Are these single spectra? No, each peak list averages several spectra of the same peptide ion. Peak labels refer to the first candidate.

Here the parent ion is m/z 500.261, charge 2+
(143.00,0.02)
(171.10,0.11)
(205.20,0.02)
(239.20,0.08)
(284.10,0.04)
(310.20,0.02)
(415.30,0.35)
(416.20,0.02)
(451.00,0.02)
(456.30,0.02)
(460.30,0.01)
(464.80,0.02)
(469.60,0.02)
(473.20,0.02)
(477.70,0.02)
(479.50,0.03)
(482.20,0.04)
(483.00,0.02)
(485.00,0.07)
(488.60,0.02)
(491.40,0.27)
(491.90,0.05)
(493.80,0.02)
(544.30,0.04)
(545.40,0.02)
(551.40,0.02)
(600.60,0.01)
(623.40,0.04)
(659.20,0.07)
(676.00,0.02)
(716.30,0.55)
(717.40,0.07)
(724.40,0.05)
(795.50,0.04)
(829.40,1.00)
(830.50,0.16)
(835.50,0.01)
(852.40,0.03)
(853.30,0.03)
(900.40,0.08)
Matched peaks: 310.20 -> y2 +YK, 544.30 -> y4 +SF, 659.20 -> y5 +D, 716.30 -> y6 +G, 829.40 -> y7 +I, 415.30 -> y7^2, 900.40 -> y8 +A, 171.10 -> b2 +VA, 284.10 -> b3 +I, 456.30 -> b5 +GD, 853.30 -> b8 +SFY, 491.40 -> prec-H2O^2, 545.40 -> y4 13C, 717.40 -> y6 13C, 830.50 -> y7 13C
Matches: {"VAIGDSFYK": "confident"}
Modifications: none
Formula: C47H70N10O14
Monoisotopic mass: 998.5073 Da
Intensity explained: 80%
Backbone bonds with an ion: 7 of 8

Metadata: Organism(s): Schizosaccharomyces pombe. Fragmentation used: CID. Low-resolution MS/MS; allow 0.5 m/z on fragment masses.